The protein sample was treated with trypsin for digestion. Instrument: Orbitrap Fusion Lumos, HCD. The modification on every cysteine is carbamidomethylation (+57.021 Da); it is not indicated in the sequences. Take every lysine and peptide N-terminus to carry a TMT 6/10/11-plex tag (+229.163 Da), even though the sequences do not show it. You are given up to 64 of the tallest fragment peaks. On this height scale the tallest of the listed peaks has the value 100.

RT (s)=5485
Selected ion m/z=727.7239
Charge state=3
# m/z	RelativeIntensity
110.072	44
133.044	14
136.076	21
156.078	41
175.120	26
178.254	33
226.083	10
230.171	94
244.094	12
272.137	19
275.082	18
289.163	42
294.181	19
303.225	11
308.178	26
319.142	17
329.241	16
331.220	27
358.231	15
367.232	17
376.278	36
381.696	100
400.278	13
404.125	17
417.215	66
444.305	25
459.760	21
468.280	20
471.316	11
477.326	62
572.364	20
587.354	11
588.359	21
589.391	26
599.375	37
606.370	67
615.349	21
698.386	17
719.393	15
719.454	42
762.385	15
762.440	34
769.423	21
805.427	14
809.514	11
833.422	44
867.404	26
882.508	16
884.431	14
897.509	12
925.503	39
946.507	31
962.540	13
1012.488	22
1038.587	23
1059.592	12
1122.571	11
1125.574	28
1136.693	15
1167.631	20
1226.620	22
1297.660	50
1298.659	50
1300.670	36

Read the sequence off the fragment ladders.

With m/z 727.7239 and charge 3+, the precursor has a neutral mass of 2180.150 Da.

From the C-terminus, the y series, with water plus one proton (19.018) as its origin:
y1 376.278: +357.260 = K(+229.16)
y2 477.326: +101.048 = T
y3 606.370: +129.044 = E
y4 719.454: +113.084 = L/I
y6 962.540: +243.086 = perhaps D + Q, or E + N, or G + W (order unknown)
y7 1122.571: +160.031 = C(+57.02)
End of the y ladder to MH+: 1058.59 = a gap, not read here

b-ion series, N-terminus onward, starting at 1.007 (a proton):
b1 367.232: +366.225 = H with the terminal +229.16
b2 468.280: +101.048 = T
b3 615.349: +147.069 = F
b4 762.385: +147.036 = M(+15.99)
b5 833.422: +71.037 = A
b6 946.507: +113.085 = L/I
b7 1059.592: +113.085 = L/I

Reading, N- to C-terminus: HTFM(+15.99)ALLC(243.086 Da)LETK (unresolved stretches are given as masses). Leu and Ile weigh the same, so both are written L.

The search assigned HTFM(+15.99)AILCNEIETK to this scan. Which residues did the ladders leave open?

243.086: NE, 243.086 by calculation
Whole peptide: calculated 2180.138 Da, measured 2180.150.

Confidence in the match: 0.99
Ions assigned:
* 110.072 = imm H
* 133.044 = imm C(cam)
* 230.171 = intact tag
* 308.178 = b3++
* 367.232 = b1+
* 376.278 = y1+
* 381.696 = b4++
* 404.125 = int. CNE
* 417.215 = b5++
* 468.280 = b2+
* 477.326 = y2+
* 587.354 = a3+
* 588.359 = y3-H2O+
* 606.370 = y3+
* 615.349 = b3+
* 698.386 = b4-CH4SO+
* 719.454 = y4+
* 762.385 = b4+
* 769.423 = b5-CH4SO+
* 805.427 = a5+
* 833.422 = b5+
* 882.508 = b6-CH4SO+
* 946.507 = b6+
* 962.540 = y6+
* 1059.592 = b7+
* 1122.571 = y7+